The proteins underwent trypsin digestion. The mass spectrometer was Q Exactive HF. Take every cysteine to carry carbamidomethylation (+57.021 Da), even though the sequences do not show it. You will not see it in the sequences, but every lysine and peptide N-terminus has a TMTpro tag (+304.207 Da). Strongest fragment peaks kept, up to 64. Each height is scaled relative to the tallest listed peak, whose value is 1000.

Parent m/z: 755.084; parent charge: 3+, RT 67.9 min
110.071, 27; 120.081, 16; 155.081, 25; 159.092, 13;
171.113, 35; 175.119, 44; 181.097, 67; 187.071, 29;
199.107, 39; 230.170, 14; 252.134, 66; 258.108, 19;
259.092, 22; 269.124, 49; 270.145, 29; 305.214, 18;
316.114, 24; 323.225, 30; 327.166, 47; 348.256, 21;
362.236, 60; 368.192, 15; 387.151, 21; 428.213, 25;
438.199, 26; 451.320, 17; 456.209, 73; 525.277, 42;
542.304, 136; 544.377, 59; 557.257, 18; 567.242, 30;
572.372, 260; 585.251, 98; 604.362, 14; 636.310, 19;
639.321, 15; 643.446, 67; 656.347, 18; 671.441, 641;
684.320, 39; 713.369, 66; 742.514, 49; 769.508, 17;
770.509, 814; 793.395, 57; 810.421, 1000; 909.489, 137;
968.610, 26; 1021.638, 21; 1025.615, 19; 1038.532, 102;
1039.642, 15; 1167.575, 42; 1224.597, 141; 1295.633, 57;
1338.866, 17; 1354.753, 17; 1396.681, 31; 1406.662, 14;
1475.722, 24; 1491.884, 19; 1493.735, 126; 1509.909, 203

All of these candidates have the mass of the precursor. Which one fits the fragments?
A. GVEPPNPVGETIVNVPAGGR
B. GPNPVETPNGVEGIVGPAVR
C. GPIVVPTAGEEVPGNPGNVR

Select C (GPIVVPTAGEEVPGNPGNVR). Totals of matched b and y ions: 2 for A, 2 for B and 19 for C.

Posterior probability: 99%
Fragment assignments:
* 155.081 = int PG
* 171.113 = int PT-CO
* 175.119 = y1
* 181.097 = int PT-H2O
* 187.071 = int GE
* 199.107 = int PT
* 252.134 = int PTA-H2O
* 258.108 = int AGE
* 259.092 = int EE
* 269.124 = int PGN
* 270.145 = int PTA
* 305.214 = tag ion
* 316.114 = int GEE
* 327.166 = int PTAG
* 362.236 = b1
* 368.192 = int VPGN
* 387.151 = int AGEE
* 456.209 = int PTAGE
* 525.277 = y5-NH3
* 542.304 = y5
* 544.377 = a3
* 572.372 = b3
* 585.251 = int PTAGEE
* 639.321 = y6-NH3
* 643.446 = a4
* 656.347 = y6
* 671.441 = b4
* 713.369 = y7
* 742.514 = a5
* 770.509 = b5
* 793.395 = y8-NH3
* 810.421 = y8
* 909.489 = y9
* 968.610 = b7
* 1021.638 = b8-H2O
* 1038.532 = y10
* 1039.642 = b8
* 1167.575 = y11
* 1224.597 = y12
* 1295.633 = y13
* 1354.753 = b11
* 1396.681 = y14
* 1475.722 = y15-H2O
* 1493.735 = y15